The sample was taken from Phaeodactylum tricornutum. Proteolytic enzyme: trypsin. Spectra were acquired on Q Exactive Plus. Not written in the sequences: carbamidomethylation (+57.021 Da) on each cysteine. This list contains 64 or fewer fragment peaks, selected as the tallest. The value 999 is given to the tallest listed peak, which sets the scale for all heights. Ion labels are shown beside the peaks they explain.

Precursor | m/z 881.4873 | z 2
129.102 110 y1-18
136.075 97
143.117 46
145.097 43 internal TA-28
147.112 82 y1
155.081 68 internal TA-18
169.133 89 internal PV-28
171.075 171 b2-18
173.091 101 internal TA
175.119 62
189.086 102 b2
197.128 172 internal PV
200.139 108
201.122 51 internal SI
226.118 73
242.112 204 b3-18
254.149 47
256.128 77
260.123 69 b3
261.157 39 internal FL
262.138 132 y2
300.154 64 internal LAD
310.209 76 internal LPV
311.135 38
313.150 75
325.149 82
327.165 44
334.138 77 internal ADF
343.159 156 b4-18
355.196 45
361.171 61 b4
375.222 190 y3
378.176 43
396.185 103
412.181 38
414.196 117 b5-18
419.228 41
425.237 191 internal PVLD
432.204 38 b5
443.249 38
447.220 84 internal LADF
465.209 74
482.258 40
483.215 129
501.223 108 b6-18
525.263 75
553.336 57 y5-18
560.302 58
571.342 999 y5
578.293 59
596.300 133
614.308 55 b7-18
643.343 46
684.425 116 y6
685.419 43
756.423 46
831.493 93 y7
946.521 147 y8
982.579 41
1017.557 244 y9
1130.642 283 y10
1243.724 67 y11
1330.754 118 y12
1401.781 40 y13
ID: STATASILADFLPVLDK
ID confidence: 99%
Modifications: none
Formula: C80H132N18O26
Error: +2.3 ppm
Cleavages seen: 14 of 16
Protein match: GrpE protein homolog (PTTT1_LOCUS30162, A0A8J9S7T3)
Neutral mass: 1760.960 Da
Stretches of unproven order: S1-T2, P13-V14